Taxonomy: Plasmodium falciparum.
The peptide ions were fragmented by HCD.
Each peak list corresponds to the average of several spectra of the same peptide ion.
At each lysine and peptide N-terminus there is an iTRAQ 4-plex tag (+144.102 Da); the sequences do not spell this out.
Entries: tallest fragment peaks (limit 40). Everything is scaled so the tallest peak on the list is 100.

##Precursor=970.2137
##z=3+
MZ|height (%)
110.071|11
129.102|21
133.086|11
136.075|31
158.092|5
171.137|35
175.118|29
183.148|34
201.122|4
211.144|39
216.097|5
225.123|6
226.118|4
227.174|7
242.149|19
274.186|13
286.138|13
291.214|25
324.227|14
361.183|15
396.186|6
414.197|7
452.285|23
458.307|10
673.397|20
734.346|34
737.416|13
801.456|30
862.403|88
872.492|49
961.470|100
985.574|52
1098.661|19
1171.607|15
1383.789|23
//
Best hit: DTPFEQVPILQIGDLILAQSQAIVR, 0.99
Modifications: only the fixed ones
Monoisotopic mass: 2907.6191 Da
Explained intensity: 80%
Bond coverage: 14 of 24
Protein match: Glutathione S-transferase (GST, Q8ILQ7)
Protein positions: 53-77
Fragment annotation:
| m/z | ion |
|---|---|
| 158.092 | y1-NH3 |
| 175.118 | y1 |
| 183.148 | int PI-CO |
| 211.144 | int PI |
| 216.097 | int QS |
| 227.174 | int IL |
| 242.149 | int LQ |
| 274.186 | y2 |
| 286.138 | int IGD |
| 324.227 | int PIL |
| 361.183 | b2 |
| 414.197 | int QIGD |
| 452.285 | int PILQ |
| 458.307 | y4 |
| 673.397 | y6 |
| 734.346 | b5 |
| 801.456 | y7 |
| 862.403 | b6 |
| 872.492 | y8 |
| 961.470 | b7 |
| 985.574 | y9 |
| 1098.661 | y10 |
| 1171.607 | b9 |
| 1383.789 | y13 |